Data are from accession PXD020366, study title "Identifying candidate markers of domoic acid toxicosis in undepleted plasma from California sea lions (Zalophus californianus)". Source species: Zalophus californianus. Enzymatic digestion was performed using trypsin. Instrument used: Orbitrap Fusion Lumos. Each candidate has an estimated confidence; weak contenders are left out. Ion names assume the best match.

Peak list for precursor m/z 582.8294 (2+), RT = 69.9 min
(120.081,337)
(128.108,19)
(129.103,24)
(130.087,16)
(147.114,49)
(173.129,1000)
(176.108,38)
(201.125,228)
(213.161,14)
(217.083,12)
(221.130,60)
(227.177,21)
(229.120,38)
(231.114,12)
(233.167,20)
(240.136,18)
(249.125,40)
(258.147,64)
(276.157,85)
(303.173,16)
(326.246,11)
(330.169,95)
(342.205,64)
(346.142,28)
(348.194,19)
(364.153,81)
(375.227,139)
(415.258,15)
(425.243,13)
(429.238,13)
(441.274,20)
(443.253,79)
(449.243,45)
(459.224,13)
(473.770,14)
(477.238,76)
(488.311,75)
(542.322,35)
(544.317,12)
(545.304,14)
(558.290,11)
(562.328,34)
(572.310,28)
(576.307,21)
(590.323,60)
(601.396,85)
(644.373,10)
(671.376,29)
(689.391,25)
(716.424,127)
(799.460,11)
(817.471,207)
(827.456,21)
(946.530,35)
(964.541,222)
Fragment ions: 147.114 [y1], 276.157 [y2], 375.227 [y3], 488.311 [y4], 601.396 [y5], 716.424 [y6], 817.471 [y7], 964.541 [y8], 201.125 [b2], 348.194 [b3], 449.243 [b4], 129.103 [y1-H2O], 130.087 [y1-NH3], 258.147 [y2-H2O], 799.460 [y7-H2O], 946.530 [y8-H2O], 473.770 [y8-H2O++], 173.129 [a2], 213.161 [internal-LV], 217.083 [internal-TD], 221.130 [internal-FT-CO], 227.177 [internal-LL], 229.120 [internal-DL], 231.114 [internal-FT-H2O], 249.125 [internal-FT], 326.246 [internal-LLV], 330.169 [internal-TDL], 342.205 [internal-DLL], 346.142 [internal-FTD-H2O], 364.153 [internal-FTD], 441.274 [internal-DLLV], 443.253 [internal-TDLL], 477.238 [internal-LFTD], 120.081 [Imm-F]
First choice: SLFTDLLVEK
Assignment confidence: 99%
Other possibilities: none in contention
PTMs: none
Chemical formula: C54H89N11O17
Monoisotopic mass: 1163.6438 Da
Error: +0.4 ppm
Matched intensity: 88%
Bonds covered: 8 of 9
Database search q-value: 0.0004
Protein: Alpha-2-macroglobulin (LOC113922167, A0A6J2D0A8)
Measured neutral mass: 1163.644 Da